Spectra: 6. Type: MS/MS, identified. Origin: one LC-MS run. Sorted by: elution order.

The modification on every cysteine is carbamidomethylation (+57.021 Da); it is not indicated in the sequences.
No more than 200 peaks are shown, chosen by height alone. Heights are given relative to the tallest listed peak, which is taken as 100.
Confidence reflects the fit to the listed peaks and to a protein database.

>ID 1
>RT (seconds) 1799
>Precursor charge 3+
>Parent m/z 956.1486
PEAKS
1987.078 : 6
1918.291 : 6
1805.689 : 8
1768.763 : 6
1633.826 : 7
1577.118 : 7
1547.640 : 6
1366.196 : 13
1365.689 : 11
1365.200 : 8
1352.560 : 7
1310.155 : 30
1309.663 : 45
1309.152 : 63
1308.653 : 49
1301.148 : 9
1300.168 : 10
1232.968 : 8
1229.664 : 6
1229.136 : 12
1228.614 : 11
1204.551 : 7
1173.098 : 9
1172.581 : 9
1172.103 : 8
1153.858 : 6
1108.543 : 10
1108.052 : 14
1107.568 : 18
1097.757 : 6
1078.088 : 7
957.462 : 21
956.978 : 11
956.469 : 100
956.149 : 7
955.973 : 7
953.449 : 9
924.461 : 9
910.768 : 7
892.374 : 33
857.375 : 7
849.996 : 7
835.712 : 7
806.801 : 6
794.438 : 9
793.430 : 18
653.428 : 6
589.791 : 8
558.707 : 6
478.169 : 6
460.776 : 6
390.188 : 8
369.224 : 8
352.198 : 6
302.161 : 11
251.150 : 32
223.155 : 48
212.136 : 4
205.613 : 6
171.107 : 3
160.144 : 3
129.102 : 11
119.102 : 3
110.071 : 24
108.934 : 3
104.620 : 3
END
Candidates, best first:
* HICLEGQLIRVNQSQHCPQGAAPPR (90%)
Modified residues: only the fixed ones
Chemical formula: C120H196N42O36S2
Measured neutral mass: 2865.424 Da
Fragment assignments: {"110.071": "immonium H", "223.155": "a2", "251.150": "b2", "352.198": "y3-NH3", "369.224": "y3", "793.430": "y8", "794.438": "y8 isotope", "953.449": "y9", "956.149": "parent^3+", "1107.568": "y20^2+", "1172.103": "y21^2+", "1228.614": "y22^2+", "1308.653": "y23^2+", "1309.152": "y23^2+ isotope", "1309.663": "y23^2+ 2nd isotope", "1310.155": "y23^2+ 3rd isotope", "1365.200": "y24^2+"}

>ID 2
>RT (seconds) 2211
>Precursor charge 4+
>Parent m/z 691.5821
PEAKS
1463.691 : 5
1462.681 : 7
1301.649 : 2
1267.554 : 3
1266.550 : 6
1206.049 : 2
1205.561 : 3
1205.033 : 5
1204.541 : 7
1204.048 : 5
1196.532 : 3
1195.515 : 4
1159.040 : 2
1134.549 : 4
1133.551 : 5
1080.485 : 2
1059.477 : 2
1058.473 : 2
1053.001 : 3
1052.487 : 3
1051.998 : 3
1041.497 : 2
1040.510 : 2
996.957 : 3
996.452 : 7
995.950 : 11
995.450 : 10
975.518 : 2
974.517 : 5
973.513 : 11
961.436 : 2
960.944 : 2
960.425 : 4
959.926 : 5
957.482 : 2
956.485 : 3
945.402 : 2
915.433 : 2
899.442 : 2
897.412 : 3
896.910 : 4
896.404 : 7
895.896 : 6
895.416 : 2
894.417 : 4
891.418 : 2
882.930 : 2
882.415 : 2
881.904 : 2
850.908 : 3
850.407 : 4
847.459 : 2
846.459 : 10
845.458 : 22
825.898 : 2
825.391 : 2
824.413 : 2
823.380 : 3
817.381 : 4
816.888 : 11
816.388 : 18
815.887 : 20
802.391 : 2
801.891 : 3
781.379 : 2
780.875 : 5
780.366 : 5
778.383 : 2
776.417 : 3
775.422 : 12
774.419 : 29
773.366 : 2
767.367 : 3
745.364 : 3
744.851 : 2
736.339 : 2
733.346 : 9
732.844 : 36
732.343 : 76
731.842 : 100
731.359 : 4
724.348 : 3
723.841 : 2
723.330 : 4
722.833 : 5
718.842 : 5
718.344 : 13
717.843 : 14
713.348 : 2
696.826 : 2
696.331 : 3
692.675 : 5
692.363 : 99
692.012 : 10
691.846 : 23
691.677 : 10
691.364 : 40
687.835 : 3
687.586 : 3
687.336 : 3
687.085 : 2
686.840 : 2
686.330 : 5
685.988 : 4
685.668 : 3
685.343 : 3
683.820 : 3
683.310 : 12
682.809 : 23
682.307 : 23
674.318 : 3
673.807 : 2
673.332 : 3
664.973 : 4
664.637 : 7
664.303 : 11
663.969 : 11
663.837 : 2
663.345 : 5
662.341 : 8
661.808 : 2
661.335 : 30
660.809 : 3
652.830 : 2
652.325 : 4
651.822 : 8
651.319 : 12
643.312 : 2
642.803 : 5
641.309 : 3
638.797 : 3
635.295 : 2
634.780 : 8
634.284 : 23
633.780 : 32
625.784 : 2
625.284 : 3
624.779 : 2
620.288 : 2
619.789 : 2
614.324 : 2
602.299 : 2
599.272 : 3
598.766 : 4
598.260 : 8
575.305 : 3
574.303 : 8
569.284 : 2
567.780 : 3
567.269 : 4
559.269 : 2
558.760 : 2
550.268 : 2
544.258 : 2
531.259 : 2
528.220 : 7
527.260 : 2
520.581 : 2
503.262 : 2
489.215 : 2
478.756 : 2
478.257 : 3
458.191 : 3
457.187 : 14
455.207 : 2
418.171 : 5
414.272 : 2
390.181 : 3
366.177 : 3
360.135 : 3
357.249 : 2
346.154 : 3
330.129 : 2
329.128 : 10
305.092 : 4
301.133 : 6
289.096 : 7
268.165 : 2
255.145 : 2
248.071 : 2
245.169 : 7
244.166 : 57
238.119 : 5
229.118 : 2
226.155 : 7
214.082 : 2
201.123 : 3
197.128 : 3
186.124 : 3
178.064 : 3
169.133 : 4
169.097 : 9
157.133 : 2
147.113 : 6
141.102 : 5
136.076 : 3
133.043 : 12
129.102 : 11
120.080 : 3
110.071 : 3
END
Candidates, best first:
* KSSYGYHAWDAPVPACQAISCGIPK (99%)
Modified residues: only the fixed ones
Chemical formula: C123H183N33O36S2
Measured neutral mass: 2762.299 Da
Fragment assignments: {"110.071": "immonium H", "129.102": "y1-H2O", "133.043": "immonium C(cam)", "136.076": "immonium Y", "141.102": "internal-AP-CO", "147.113": "y1", "169.097": "internal-AP", "169.133": "internal-PV-CO", "197.128": "internal-PV", "201.123": "internal-IS", "226.155": "y2-H2O", "244.166": "y2", "245.169": "y2 isotope", "248.071": "internal-SC", "268.165": "internal-APV", "289.096": "internal-CQ", "305.092": "internal-SCG", "329.128": "internal-PAC", "330.129": "internal-PAC isotope", "357.249": "y3", "360.135": "internal-ACQ", "414.272": "y4", "455.207": "b12^3+", "457.187": "internal-PACQ", "458.191": "internal-PACQ isotope", "478.257": "y9-H2O^2+", "478.756": "y9-H2O^2+ isotope", "520.581": "b14^3+", "528.220": "internal-PACQA", "544.258": "b15^3+", "558.760": "y10-NH3^2+", "567.269": "y10^2+", "574.303": "y5", "575.305": "y5 isotope", "598.260": "b10^2+", "598.766": "b10^2+ isotope", "599.272": "b10^2+ 2nd isotope", "624.779": "b11-H2O^2+", "625.284": "b11-H2O^2+ isotope", "625.784": "b11-H2O^2+ 2nd isotope", "633.780": "b11^2+", "634.284": "b11^2+ isotope", "634.780": "b11^2+ 2nd isotope", "641.309": "internal-PACQAI", "642.803": "y12-NH3^2+", "651.319": "y12^2+", "651.822": "y12^2+ isotope", "652.325": "y12^2+ 2nd isotope", "652.830": "y12^2+ 3rd isotope", "661.335": "y6", "662.341": "y6 isotope", "663.345": "y6 2nd isotope", "663.969": "b18^3+", "664.303": "b18^3+ isotope", "664.637": "b18^3+ 2nd isotope", "664.973": "b18^3+ 3rd isotope", "682.307": "b12^2+", "682.809": "b12^2+ isotope", "683.310": "b12^2+ 2nd isotope", "687.085": "parent-H2O^4+", "687.336": "parent-H2O^4+ isotope", "687.586": "parent-H2O^4+ 2nd isotope", "687.835": "parent-H2O^4+ 3rd isotope", "722.833": "b13-H2O^2+", "723.330": "b13-H2O^2+ isotope", "731.842": "b13^2+", "732.343": "b13^2+ isotope", "732.844": "b13^2+ 2nd isotope", "733.346": "b13^2+ 3rd isotope", "774.419": "y7", "775.422": "y7 isotope", "780.366": "b14^2+", "815.887": "b15^2+", "816.388": "b15^2+ isotope", "816.888": "b15^2+ 2nd isotope", "823.380": "b7", "845.458": "y8", "846.459": "y8 isotope", "847.459": "y8 2nd isotope", "894.417": "b8", "895.416": "b8 isotope", "895.896": "b16^2+", "896.404": "b16^2+ isotope", "896.910": "b16^2+ 2nd isotope", "897.412": "b16^2+ 3rd isotope", "956.485": "y9-NH3", "957.482": "y9-NH3 isotope", "959.926": "b17^2+", "960.425": "b17^2+ isotope", "973.513": "y9", "974.517": "y9 isotope", "975.518": "y9 2nd isotope", "995.450": "b18^2+", "995.950": "b18^2+ isotope", "996.452": "b18^2+ 2nd isotope", "996.957": "b18^2+ 3rd isotope", "1051.998": "b19^2+", "1080.485": "b9", "1133.551": "y10", "1134.549": "y10 isotope", "1195.515": "b10", "1204.048": "b22^2+", "1204.541": "b22^2+ isotope", "1205.033": "b22^2+ 2nd isotope", "1266.550": "b11", "1267.554": "b11 isotope", "1301.649": "y12", "1462.681": "b13", "1463.691": "b13 isotope"}

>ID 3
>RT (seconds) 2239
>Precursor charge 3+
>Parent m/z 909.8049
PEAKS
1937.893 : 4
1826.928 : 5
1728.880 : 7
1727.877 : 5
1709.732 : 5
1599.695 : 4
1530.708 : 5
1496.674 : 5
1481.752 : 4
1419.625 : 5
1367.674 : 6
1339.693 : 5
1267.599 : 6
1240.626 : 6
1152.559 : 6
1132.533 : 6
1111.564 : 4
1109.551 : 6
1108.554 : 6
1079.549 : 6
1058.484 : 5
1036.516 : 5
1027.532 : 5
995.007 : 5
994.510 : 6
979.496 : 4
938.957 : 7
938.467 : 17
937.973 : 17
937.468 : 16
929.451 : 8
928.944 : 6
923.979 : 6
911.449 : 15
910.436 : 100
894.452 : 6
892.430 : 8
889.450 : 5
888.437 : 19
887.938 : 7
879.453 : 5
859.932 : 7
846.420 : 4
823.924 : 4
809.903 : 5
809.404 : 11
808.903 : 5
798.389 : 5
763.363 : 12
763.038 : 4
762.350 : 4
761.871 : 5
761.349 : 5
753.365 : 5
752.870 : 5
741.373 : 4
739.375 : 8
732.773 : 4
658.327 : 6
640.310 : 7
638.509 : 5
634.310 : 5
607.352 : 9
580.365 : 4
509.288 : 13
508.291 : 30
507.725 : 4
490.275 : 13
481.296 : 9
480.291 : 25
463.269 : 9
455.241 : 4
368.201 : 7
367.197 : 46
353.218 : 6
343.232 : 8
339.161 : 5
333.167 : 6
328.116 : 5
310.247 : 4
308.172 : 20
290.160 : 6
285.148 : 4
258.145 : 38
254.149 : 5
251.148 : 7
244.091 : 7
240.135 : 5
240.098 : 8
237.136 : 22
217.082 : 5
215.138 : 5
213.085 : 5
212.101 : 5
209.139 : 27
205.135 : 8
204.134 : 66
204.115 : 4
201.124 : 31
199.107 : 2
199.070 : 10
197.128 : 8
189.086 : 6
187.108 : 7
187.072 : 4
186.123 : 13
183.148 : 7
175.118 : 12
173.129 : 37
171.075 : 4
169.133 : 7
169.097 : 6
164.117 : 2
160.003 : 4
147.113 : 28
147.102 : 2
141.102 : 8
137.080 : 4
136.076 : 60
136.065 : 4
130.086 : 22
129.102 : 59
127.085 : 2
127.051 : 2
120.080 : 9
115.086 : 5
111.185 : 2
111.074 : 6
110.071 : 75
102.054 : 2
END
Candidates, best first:
* SLGLHVNEEEQERPVGVLTSSVYGK (90%)
Modified residues: none
Chemical formula: C118H191N33O41
Measured neutral mass: 2726.393 Da
Fragment assignments: {"102.054": "immonium E", "110.071": "immonium H", "111.074": "immonium H isotope", "129.102": "y1-H2O", "130.086": "y1-NH3", "136.076": "immonium Y", "137.080": "immonium Y isotope", "147.113": "y1", "169.133": "internal-PV-CO", "171.075": "internal-TS-H2O", "173.129": "a2", "186.123": "y2-H2O", "187.108": "y2-NH3", "189.086": "internal-TS", "197.128": "internal-PV", "201.124": "b2", "204.134": "y2", "205.135": "y2 isotope", "209.139": "internal-HV-CO", "215.138": "internal-LT", "237.136": "internal-HV", "240.135": "b3-H2O", "244.091": "internal-NE", "251.148": "internal-LH", "254.149": "internal-PVG", "258.145": "b3", "308.172": "internal-GLH", "353.218": "b4-H2O", "367.197": "y3", "368.201": "y3 isotope", "480.291": "a5", "481.296": "a5 isotope", "490.275": "b5-H2O", "508.291": "b5", "607.352": "b6", "741.373": "y7", "887.938": "b16^2+", "937.468": "b17^2+", "937.973": "b17^2+ isotope", "938.467": "b17^2+ 2nd isotope", "979.496": "b9", "1079.549": "b20-NH3^2+"}

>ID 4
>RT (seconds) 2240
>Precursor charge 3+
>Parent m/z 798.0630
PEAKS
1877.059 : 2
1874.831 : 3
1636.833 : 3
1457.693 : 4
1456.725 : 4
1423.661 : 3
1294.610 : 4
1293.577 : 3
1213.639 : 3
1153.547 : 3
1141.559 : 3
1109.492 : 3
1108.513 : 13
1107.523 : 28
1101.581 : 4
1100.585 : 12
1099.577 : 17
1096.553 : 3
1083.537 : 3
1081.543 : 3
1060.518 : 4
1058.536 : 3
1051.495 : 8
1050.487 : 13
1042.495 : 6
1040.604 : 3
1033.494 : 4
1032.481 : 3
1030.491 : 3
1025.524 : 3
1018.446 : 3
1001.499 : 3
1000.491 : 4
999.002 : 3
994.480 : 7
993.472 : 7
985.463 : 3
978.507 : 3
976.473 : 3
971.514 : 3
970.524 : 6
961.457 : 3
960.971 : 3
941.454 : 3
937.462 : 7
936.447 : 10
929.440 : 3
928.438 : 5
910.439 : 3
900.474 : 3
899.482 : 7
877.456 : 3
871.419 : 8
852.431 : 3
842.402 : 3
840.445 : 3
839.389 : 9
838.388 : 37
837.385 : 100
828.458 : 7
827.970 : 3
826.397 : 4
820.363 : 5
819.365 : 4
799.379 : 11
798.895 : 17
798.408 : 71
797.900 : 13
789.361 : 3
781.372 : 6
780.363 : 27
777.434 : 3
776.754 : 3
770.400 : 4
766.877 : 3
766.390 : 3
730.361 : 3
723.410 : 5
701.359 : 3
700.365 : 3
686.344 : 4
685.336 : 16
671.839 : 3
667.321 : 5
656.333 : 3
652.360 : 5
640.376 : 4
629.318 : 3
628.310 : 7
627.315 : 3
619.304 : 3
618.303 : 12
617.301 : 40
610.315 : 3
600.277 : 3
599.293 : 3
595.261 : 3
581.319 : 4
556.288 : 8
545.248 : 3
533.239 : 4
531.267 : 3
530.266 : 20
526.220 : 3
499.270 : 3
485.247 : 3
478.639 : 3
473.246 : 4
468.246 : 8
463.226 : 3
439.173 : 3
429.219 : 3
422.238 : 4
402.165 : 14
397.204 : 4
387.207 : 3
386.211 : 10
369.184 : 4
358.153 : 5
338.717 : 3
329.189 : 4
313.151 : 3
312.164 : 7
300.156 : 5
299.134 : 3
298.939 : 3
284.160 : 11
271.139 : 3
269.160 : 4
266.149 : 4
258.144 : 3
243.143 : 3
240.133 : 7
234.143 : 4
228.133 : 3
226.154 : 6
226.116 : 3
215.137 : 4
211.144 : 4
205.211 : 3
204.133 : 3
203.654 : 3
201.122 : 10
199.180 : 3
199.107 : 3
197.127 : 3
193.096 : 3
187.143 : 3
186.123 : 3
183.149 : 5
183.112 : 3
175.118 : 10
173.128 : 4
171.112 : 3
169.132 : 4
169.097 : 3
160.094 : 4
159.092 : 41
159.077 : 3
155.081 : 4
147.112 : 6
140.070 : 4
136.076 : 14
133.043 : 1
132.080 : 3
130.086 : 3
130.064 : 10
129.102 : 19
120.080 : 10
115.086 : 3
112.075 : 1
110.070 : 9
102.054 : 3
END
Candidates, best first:
* VTTLGPKMAAEWGGGVGYSGSGPGR (99%)
Modified residues: none
Chemical formula: C104H162N30O33S
Measured neutral mass: 2391.167 Da
Fragment assignments: {"102.054": "immonium E", "136.076": "immonium Y", "155.081": "internal-GP", "159.092": "immonium W", "160.094": "immonium W isotope", "171.112": "internal-LG", "173.128": "a2", "175.118": "y1", "183.112": "b2-H2O", "187.143": "internal-TL-CO", "197.127": "internal-TL-H2O", "201.122": "b2", "215.137": "internal-TL", "226.154": "internal-PK", "271.139": "internal-GGGV", "284.160": "b3-H2O", "299.134": "internal-GSGP", "312.164": "y3-NH3", "329.189": "y3", "369.184": "y4-NH3", "386.211": "y4", "473.246": "y5", "499.270": "internal-PKMAA", "530.266": "y6", "531.267": "y6 isotope", "545.248": "y13-H2O^2+", "599.293": "y7-H2O", "600.277": "y7-NH3", "617.301": "y7", "618.303": "y7 isotope", "619.304": "y7 2nd isotope", "628.310": "internal-PKMAAE", "629.318": "internal-PKMAAE isotope", "671.839": "b13^2+", "700.365": "b14^2+", "780.363": "y8", "781.372": "y8 isotope", "819.365": "y9-H2O", "820.363": "y9-NH3", "828.458": "b8", "837.385": "y9", "838.388": "y9 isotope", "839.389": "y9 2nd isotope", "899.482": "b9", "936.447": "y10", "960.971": "y20^2+", "970.524": "b10", "993.472": "y11", "994.480": "y11 isotope", "1032.481": "b22^2+", "1050.487": "y12", "1051.495": "y12 isotope", "1099.577": "b11", "1100.585": "b11 isotope", "1101.581": "b11 2nd isotope", "1107.523": "y13", "1293.577": "y14", "1456.725": "b15"}

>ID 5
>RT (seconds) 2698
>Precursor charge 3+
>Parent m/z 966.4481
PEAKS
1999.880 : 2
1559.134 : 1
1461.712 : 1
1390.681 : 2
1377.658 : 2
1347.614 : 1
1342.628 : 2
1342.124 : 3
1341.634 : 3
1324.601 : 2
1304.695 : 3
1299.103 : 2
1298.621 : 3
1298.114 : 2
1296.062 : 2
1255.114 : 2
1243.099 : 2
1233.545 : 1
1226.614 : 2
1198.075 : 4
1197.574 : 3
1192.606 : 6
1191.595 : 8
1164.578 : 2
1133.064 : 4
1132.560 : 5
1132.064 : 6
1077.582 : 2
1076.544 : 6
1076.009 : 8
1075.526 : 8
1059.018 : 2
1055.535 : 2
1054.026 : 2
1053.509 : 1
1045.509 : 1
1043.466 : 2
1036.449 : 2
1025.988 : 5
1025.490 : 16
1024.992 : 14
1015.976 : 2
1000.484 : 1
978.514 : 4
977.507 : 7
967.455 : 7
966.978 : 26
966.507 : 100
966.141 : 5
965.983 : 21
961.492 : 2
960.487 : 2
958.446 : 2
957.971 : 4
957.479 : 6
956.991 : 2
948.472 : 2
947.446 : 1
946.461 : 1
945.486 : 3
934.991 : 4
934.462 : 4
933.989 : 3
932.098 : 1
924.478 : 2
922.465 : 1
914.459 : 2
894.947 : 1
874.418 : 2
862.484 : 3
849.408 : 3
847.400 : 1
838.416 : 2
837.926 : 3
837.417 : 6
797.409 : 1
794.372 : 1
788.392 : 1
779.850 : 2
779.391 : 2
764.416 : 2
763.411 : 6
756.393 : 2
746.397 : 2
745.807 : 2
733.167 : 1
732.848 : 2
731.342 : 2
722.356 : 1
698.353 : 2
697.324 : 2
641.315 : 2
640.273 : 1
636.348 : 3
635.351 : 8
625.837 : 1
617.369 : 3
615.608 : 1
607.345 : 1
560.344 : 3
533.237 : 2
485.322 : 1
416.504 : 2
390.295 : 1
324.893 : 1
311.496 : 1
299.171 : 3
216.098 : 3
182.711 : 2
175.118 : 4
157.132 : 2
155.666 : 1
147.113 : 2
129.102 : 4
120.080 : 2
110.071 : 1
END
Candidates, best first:
* SQSSNMLTPYDYSSVMHYGRLAFSR (90%)
Modified residues: none
Chemical formula: C126H189N35O40S2
Measured neutral mass: 2896.322 Da
Fragment assignments: {"110.071": "immonium H", "120.080": "immonium F", "175.118": "y1", "216.098": "b2", "837.417": "y14^2+", "837.926": "y14^2+ isotope", "1015.976": "y17-H2O^2+", "1024.992": "y17^2+", "1025.490": "y17^2+ isotope", "1025.988": "y17^2+ 2nd isotope", "1075.526": "y18^2+", "1132.064": "y19^2+", "1132.560": "y19^2+ isotope", "1133.064": "y19^2+ 2nd isotope", "1197.574": "y20^2+", "1198.075": "y20^2+ isotope", "1298.114": "y22^2+", "1298.621": "y22^2+ isotope", "1341.634": "y23^2+"}

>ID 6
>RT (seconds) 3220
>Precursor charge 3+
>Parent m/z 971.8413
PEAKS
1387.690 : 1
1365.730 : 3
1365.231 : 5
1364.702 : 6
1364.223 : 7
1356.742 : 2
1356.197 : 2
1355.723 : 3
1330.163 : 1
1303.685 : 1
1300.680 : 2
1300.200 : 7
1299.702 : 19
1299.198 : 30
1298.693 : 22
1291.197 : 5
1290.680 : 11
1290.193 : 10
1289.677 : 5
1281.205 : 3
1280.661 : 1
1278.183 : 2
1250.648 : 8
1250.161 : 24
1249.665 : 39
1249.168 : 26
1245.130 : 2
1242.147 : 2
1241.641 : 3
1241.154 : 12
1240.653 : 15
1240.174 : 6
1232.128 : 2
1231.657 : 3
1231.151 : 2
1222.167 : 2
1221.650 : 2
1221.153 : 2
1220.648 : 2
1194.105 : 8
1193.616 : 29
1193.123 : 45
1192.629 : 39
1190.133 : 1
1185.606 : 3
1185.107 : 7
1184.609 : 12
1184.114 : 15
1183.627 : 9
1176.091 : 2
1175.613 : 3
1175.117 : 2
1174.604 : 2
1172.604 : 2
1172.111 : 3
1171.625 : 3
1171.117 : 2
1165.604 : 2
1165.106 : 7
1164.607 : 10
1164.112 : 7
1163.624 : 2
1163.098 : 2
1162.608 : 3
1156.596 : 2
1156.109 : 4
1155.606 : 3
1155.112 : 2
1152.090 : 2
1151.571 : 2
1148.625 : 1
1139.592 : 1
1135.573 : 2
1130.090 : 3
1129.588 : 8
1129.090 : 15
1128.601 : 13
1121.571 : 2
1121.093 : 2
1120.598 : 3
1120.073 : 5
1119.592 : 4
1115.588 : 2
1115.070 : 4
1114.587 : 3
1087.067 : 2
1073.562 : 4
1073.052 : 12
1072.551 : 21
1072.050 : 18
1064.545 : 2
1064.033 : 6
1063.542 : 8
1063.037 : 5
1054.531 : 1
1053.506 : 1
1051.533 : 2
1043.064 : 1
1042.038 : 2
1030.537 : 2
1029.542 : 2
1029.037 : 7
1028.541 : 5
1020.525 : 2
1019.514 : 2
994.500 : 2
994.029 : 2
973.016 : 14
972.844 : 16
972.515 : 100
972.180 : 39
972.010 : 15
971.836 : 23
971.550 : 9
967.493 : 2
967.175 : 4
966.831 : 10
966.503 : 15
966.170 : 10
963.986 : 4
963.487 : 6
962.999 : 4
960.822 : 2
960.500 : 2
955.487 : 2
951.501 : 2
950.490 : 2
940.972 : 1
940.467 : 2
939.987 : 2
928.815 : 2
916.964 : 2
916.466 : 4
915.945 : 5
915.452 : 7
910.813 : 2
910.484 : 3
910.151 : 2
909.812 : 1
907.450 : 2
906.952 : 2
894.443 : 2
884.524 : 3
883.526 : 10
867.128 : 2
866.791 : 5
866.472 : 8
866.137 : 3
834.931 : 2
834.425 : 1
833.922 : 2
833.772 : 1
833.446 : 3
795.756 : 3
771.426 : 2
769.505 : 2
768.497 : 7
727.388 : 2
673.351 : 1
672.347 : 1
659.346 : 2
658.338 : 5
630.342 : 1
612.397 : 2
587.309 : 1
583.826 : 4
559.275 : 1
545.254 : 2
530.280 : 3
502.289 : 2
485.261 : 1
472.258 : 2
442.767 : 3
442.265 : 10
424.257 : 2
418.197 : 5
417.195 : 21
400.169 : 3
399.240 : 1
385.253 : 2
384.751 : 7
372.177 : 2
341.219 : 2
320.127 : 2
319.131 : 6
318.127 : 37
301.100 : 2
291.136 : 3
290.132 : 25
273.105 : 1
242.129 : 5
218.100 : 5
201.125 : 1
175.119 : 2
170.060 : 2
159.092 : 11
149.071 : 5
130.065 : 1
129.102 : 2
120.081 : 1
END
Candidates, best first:
* WMVLGAISLLYNQEEAPDDRPLRAR (99%)
Modified residues: none
Chemical formula: C129H205N37O38S
Measured neutral mass: 2912.502 Da
Fragment assignments: {"159.092": "immonium W", "175.119": "y1", "201.125": "internal-IS", "290.132": "a2", "291.136": "a2 isotope", "318.127": "b2", "319.131": "b2 isotope", "341.219": "internal-VLGA", "384.751": "y6^2+", "385.253": "y6^2+ isotope", "417.195": "b3", "418.197": "b3 isotope", "442.265": "y7^2+", "442.767": "y7^2+ isotope", "502.289": "a4", "530.280": "b4", "583.826": "y10^2+", "587.309": "b5", "612.397": "y5", "630.342": "a6", "658.338": "b6", "659.346": "b6 isotope", "768.497": "y6", "769.505": "y6 isotope", "771.426": "b7", "833.922": "y14^2+", "834.425": "y14^2+ isotope", "834.931": "y14^2+ 2nd isotope", "866.137": "y23^3+", "866.472": "y23^3+ isotope", "883.526": "y7", "884.524": "y7 isotope", "906.952": "y15-NH3^2+", "907.450": "y15-NH3^2+ isotope", "909.812": "y24^3+", "910.151": "y24^3+ isotope", "910.484": "y24^3+ 2nd isotope", "910.813": "y24^3+ 3rd isotope", "915.452": "y15^2+", "962.999": "y16-H2O^2+", "963.487": "y16-NH3^2+", "963.986": "y16-NH3^2+ isotope", "966.170": "parent-NH3^3+", "966.503": "parent-NH3^3+ isotope", "966.831": "parent-NH3^3+ 2nd isotope", "1019.514": "y17-H2O^2+", "1028.541": "y17^2+", "1029.037": "y17^2+ isotope", "1029.542": "y17^2+ 2nd isotope", "1063.037": "y18-H2O^2+", "1063.542": "y18-H2O^2+ isotope", "1072.050": "y18^2+", "1072.551": "y18^2+ isotope", "1073.052": "y18^2+ 2nd isotope", "1073.562": "y18^2+ 3rd isotope", "1119.592": "y19-H2O^2+", "1120.073": "y19-NH3^2+", "1128.601": "y19^2+", "1148.625": "y10-H2O", "1151.571": "b20^2+", "1155.112": "y20-H2O^2+", "1155.606": "y20-NH3^2+", "1156.109": "y20-NH3^2+ isotope", "1164.112": "y20^2+", "1164.607": "y20^2+ isotope", "1165.106": "y20^2+ 2nd isotope", "1165.604": "y20^2+ 3rd isotope", "1183.627": "y21-H2O^2+", "1184.114": "y21-NH3^2+", "1184.609": "y21-NH3^2+ isotope", "1185.107": "y21-NH3^2+ 2nd isotope", "1185.606": "y21-NH3^2+ 3rd isotope", "1192.629": "y21^2+", "1193.123": "y21^2+ isotope", "1193.616": "y21^2+ 2nd isotope", "1240.174": "y22-H2O^2+", "1240.653": "y22-NH3^2+", "1241.154": "y22-NH3^2+ isotope", "1249.168": "y22^2+", "1249.665": "y22^2+ isotope", "1250.161": "y22^2+ 2nd isotope", "1289.677": "y23-H2O^2+", "1290.193": "y23-NH3^2+", "1298.693": "y23^2+", "1299.198": "y23^2+ isotope", "1299.702": "y23^2+ 2nd isotope", "1300.200": "y23^2+ 3rd isotope", "1355.723": "y24-NH3^2+", "1364.223": "y24^2+"}

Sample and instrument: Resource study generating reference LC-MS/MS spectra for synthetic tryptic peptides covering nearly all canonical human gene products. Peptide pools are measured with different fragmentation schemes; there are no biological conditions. Sample conditions: run type: standard. Ions fragmented via HCD. Material: synthetic peptides.